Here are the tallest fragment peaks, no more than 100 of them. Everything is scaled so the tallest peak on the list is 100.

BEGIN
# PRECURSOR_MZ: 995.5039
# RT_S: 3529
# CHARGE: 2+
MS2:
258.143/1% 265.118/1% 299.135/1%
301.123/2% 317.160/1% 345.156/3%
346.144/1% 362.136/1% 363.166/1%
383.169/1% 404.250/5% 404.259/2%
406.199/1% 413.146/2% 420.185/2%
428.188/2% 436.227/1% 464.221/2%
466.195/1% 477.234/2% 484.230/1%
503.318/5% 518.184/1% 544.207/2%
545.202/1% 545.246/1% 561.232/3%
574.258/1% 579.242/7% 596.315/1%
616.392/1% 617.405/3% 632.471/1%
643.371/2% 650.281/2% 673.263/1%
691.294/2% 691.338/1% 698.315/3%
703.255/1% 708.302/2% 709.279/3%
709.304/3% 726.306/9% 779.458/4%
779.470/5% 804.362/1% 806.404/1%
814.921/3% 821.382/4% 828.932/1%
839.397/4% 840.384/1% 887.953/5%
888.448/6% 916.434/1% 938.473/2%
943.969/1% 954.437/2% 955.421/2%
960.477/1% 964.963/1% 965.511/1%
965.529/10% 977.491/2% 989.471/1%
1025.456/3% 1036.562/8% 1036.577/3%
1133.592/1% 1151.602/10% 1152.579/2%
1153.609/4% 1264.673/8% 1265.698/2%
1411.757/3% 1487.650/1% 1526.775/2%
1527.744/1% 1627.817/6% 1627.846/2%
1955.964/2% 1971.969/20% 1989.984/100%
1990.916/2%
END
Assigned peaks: 404.250 = y3, 503.318 = y4, 616.392 = y5, 779.470 = y6, 965.529 = y8, 1036.562 = y9, 1151.602 = y10, 1264.673 = y11, 1411.757 = y12, 1526.775 = y13, 1627.817 = y14, 887.953 = y15^2+, 938.473 = y16^2+, 363.166 = b3, 464.221 = b4, 579.242 = b5, 726.306 = b6, 839.397 = b7, 954.437 = b8, 1025.456 = b9, 1487.650 = b13, 258.143 = y2-18, 1133.592 = y10-18, 345.156 = b3-18, 346.144 = b3-17, 561.232 = b5-18, 708.302 = b6-18, 709.279 = b6-17, 821.382 = b7-18, 698.315 = a6, 1989.984 = precursor, 406.199 = EYL internal, 477.234 = TDFI internal, 888.448 = y15^2+ iso1
Best hit: NTFTDFIDAGEYLVKEK
Estimated confidence: confident
Mods: none
Share of listed intensity explained: 69%
Backbone bonds with an ion: 13 of 16
Source protein: Proline-specific endopeptidase (D1632_13865, A0A3M7LB47)
Protein's organism: Chryseobacterium nematophagum
Precursor neutral mass: 1988.993 Da
Residues the ladder does not order: G10-E11, K15-K17

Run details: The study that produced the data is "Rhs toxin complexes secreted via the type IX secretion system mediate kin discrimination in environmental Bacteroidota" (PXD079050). Derived from Chryseobacterium nematophagum. The sample: material: culture supernatant (secreted proteins); genotype: wild type; time: overnight culture; extract: TCA precipitation. Enzymatic digestion was performed using trypsin. The experiment used timsTOF HT as its mass spectrometer.